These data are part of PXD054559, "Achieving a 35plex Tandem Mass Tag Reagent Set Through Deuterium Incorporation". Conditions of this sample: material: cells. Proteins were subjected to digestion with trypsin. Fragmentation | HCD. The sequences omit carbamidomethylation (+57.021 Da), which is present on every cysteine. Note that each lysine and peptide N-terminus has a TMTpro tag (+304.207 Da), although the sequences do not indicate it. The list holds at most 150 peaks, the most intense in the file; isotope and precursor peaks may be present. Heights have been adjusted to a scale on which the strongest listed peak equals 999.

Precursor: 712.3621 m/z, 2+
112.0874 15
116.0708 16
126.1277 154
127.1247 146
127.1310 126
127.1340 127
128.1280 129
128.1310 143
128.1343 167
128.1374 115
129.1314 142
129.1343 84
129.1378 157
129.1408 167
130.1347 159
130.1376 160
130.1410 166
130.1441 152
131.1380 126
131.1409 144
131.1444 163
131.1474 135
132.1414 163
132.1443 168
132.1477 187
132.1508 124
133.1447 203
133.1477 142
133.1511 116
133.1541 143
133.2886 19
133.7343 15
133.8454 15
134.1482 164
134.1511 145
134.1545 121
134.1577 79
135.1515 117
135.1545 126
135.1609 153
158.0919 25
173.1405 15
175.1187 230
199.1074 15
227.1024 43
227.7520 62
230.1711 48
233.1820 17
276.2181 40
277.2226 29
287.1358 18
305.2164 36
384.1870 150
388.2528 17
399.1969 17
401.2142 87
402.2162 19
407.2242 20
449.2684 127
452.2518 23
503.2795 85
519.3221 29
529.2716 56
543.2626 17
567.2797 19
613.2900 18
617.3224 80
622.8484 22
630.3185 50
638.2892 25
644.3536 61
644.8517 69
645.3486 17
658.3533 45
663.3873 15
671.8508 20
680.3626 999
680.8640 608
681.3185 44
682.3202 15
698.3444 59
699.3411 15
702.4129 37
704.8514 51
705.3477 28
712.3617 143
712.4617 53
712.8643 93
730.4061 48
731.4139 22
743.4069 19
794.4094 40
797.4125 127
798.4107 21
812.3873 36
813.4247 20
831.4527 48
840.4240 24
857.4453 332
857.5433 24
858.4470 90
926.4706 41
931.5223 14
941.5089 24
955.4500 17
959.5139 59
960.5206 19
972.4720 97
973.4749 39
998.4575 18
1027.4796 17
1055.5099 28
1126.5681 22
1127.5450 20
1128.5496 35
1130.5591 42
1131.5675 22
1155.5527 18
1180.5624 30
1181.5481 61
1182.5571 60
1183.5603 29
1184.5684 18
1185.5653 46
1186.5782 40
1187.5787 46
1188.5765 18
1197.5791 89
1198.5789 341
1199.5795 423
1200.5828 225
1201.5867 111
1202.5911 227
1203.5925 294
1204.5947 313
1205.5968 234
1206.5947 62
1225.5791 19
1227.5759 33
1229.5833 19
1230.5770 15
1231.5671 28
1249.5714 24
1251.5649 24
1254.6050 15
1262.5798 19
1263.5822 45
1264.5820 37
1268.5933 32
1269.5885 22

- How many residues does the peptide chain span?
  Residue count: 9.

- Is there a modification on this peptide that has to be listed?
  Yes. Modification entry: oxidation on M1.

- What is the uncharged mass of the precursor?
  By the relation M = (m/z − 1.00728) × 2, M is 1422.710 Da.

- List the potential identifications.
  M[Oxidation]DNITQPER (prob. 0.99)

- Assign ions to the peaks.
  112.0874 = imm(R-NH3); 126.1277 = tag reporter; 127.1247 = tag reporter; 127.1310 = tag reporter; 127.1340 = tag reporter; 128.1280 = tag reporter; 128.1310 = tag reporter; 128.1343 = tag reporter; 128.1374 = tag reporter; 129.1314 = tag reporter; 129.1343 = tag reporter; 129.1378 = tag reporter; 129.1408 = tag reporter; 130.1347 = tag reporter; 130.1376 = tag reporter; 130.1410 = tag reporter; 130.1441 = tag reporter; 131.1380 = tag reporter; 131.1409 = tag reporter; 131.1444 = tag reporter; 131.1474 = tag reporter; 132.1414 = tag reporter; 132.1443 = tag reporter; 132.1477 = tag reporter; 132.1508 = tag reporter; 133.1447 = tag reporter; 133.1477 = tag reporter; 133.1511 = tag reporter; 133.1541 = tag reporter; 134.1482 = tag reporter; 134.1511 = tag reporter; 134.1545 = tag reporter; 134.1577 = tag reporter; 135.1515 = tag reporter; 135.1545 = tag reporter; 135.1609 = tag reporter; 158.0919 = y1-NH3; 175.1187 = y1; 287.1358 = y2-NH3; 305.2164 = intact tag; 384.1870 = y3-NH3; 401.2142 = y3; 402.2162 = y3 M+1; 452.2518 = b1; 503.2795 = b2-CH4SO; 529.2716 = y4; 567.2797 = b2; 613.2900 = y5-NH3; 617.3224 = b3-CH4SO; 630.3185 = y5; 680.3626 = prec-CH4SO^2; 680.8640 = prec-CH4SO^2 M+1; 681.3185 = b3; 682.3202 = b3 M+1; 712.3617 = prec^2; 712.8643 = prec^2 M+1; 730.4061 = b4-CH4SO; 731.4139 = b4-CH4SO M+1; 743.4069 = y6; 794.4094 = b4; 831.4527 = b5-CH4SO; 840.4240 = y7-NH3; 857.4453 = y7; 858.4470 = y7 M+1; 955.4500 = y8-NH3; 959.5139 = b6-CH4SO; 960.5206 = b6-CH4SO M+1; 972.4720 = y8; 973.4749 = y8 M+1

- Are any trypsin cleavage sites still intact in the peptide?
  No.

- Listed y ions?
  y1, y3, y4, y5, y6, y7 and y8.

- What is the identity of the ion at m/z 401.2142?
  m/z 401.2142 represents y3, namely the last 3 residues (PER), charge 1+.

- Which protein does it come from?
  Importin-11 (IPO11, Q9UI26), residues 836 to 844.